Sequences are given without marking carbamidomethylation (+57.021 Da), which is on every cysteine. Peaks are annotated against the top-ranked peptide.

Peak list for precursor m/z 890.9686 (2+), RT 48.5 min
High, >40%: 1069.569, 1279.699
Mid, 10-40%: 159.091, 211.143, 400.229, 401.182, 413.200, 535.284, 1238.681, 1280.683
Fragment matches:
400.229: y4
1069.569: y11
535.284: y11 2+
1279.699: y13 +PL
401.182: b3 +VDW
211.143: int PL
413.200: int PTVD
159.091: imm(W)
Match: VDWTPLPTVDSAVPAGR, probability 0.90
Mods: none
Monoisotopic mass: 1779.9155 Da
Matched intensity: 85%
Cleavages seen: 4 of 16
From protein: 6-deoxyerythronolide-B synthase (RAM_03165, A0A9R0NR65)
Measured neutral mass: 1779.923 Da

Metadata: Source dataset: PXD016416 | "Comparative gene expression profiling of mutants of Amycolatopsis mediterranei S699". Biological source: Amycolatopsis mediterranei S699. Digestion was done with trypsin. Acquisition instrument: Q Exactive.